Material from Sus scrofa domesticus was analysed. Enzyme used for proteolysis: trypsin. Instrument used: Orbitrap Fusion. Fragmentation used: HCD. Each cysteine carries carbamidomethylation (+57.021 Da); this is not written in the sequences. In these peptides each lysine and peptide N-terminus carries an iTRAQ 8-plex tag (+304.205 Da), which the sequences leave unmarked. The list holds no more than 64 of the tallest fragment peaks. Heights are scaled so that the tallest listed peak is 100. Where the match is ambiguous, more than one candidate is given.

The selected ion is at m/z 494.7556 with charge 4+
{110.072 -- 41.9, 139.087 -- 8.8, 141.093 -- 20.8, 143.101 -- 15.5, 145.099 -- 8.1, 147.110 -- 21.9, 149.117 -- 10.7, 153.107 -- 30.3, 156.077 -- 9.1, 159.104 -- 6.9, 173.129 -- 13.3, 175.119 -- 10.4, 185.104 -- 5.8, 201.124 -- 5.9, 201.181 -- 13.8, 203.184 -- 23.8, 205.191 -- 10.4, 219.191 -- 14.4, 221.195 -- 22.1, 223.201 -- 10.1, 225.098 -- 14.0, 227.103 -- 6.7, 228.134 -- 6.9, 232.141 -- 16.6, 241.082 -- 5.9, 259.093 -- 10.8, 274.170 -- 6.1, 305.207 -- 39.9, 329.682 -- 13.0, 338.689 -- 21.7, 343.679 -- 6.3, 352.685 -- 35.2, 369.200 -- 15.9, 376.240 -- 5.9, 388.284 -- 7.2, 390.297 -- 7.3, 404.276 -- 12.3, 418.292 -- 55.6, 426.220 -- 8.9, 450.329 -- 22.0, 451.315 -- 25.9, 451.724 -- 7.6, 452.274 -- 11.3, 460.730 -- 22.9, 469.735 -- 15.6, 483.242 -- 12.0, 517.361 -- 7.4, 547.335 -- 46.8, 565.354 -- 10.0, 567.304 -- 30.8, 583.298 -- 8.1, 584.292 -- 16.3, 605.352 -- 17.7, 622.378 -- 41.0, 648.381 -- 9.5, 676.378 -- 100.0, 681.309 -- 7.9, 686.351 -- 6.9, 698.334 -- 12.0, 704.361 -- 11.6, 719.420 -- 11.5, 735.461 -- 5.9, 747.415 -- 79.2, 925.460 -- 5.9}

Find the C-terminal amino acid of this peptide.
R, that is, arginine.

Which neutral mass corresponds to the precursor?
1974.993 Da, calculated as (m/z − 1.00728) × 4.

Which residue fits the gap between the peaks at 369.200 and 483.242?
The step is 114.042; asparagine (N) has residue mass 114.043 and matches it.

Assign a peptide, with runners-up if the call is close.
{"FN[Deamidated]HFSLNLNTNHGR": "99%"}

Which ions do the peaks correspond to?
110.072 Imm-H; 175.119 y1; 185.104 y3 2+; 232.141 y2; 343.679 b3-H2O 2+; 352.685 b3 2+; 369.200 y3; 426.220 b4 2+; 452.274 b1; 460.730 b5-H2O 2+; 469.735 b5 2+; 483.242 y4; 567.304 b2; 583.298 b7 2+; 584.292 y5; 676.378 a3; 681.309 y6-NH3; 686.351 b3-H2O; 698.334 y6; 704.361 b3; 925.460 y8